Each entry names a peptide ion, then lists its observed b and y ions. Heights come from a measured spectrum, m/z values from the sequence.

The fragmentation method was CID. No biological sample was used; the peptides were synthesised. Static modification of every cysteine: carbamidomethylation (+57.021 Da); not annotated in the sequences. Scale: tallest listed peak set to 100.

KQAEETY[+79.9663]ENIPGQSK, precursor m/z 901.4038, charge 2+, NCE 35
[419.22,3] <y4>
[457.24,2] <b4>
[516.28,87] <y5>
[586.28,3] <b5>
[629.36,5] <y6>
[687.33,2] <b6>
[743.40,6] <y7>
[828.35,9] <b14 2+>
[837.36,5] <y14 2+>
[872.45,6] <y8>
[930.36,3] <b7>
[1059.40,5] <b8>
[1115.48,5] <y9>
[1173.45,7] <b9>
[1216.52,10] <y10>
[1286.53,100] <b10>
[1345.57,2] <y11>
[1383.58,2] <b11>
[1440.60,2] <b12>
[1474.61,2] <y12>
[1545.65,11] <y13>
[1568.66,5] <b13>
[1655.69,1] <b14>

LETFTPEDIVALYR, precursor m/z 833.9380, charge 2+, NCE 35
[338.18,5] <y2>
[344.18,4] <b3>
[451.27,3] <y3>
[491.25,2] <b4>
[522.30,8] <y4>
[538.29,3] <y9 2+>
[588.82,3] <y10 2+>
[592.30,12] <b5>
[621.37,4] <y5>
[712.87,8] <y12 2+>
[734.46,3] <y6>
[849.48,2] <y7>
[933.42,2] <b8>
[978.53,1] <y8>
[1046.50,1] <b9>
[1075.58,100] <y9>
[1145.57,3] <b10>
[1176.63,22] <y10>
[1216.61,2] <b11>
[1323.69,6] <y11>
[1329.69,3] <b12>
[1424.74,5] <y12>
[1492.76,2] <b13>

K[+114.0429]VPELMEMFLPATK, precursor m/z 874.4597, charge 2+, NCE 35
[342.21,24] <b2>
[416.25,10] <y4>
[529.33,3] <y5>
[568.31,1] <b4>
[676.40,3] <y6>
[681.39,5] <b5>
[703.86,11] <y12 2+>
[753.39,2] <y13 2+>
[801.41,2] <b13 2+>
[807.44,4] <y7>
[812.43,4] <b6>
[936.49,4] <y8>
[941.48,2] <b7>
[1067.53,7] <y9>
[1072.52,2] <b8>
[1180.61,5] <y10>
[1219.58,3] <b9>
[1332.67,15] <b10>
[1406.71,100] <y12>